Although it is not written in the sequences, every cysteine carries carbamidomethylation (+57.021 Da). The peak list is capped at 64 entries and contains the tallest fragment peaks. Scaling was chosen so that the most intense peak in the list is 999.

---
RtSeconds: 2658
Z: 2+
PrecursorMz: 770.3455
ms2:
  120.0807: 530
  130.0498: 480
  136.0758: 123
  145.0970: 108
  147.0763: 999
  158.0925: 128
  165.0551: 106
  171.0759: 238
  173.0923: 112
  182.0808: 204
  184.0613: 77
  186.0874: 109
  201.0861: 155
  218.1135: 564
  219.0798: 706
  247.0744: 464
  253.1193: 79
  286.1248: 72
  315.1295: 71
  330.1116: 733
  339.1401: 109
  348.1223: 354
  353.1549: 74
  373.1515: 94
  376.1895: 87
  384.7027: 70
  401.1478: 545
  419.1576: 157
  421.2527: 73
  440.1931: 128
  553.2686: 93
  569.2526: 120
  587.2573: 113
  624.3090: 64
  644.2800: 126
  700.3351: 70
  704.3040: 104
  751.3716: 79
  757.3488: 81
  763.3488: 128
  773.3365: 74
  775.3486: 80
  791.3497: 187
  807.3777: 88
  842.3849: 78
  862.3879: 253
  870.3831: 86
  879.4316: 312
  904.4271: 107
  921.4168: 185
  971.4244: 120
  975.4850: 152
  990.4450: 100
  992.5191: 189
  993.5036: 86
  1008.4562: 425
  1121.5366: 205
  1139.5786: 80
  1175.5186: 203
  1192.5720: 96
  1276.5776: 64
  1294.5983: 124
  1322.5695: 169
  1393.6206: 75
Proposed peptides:
* DMTALSGGHTFGFAQ (prob. 0.99)
Modifications: none; Calculated mass: 1538.6824 Da; Intensity explained: 63%; Bond coverage: 11 of 14; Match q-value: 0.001; Species: Olea europaea; Precursor neutral mass: 1538.676 Da
Annotation: y1 147.0763; y2 218.1135; y7 807.3777; y9 921.4168; y10 1008.4562; y11 1121.5366; y12 1192.5720; b2 247.0744; b3 348.1223; b4 419.1576; b9 870.3831; b10 971.4244; b12 1175.5186; b14 1393.6206; y1-17 130.0498; y2-17 201.0861; y10-18 990.4450; b3-18 330.1116; b4-18 401.1478; a2 219.0798; a9 842.3849; internal-TA-28 145.0970; internal-TA 173.0923; internal-SGGH 339.1401; internal-GGHT 353.1549; F immonium 120.0807

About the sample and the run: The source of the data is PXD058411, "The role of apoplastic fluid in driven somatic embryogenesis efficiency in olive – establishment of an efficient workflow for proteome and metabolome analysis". Sample source (organism): Olea europaea subsp. europaea. Experimental condition: strain: cultivar Galega vulgar, embryogenic line; material: conditioned culture medium (secretome). For digestion, trypsin was used. The mass spectrometer used for acquisition was Orbitrap Exploris 240.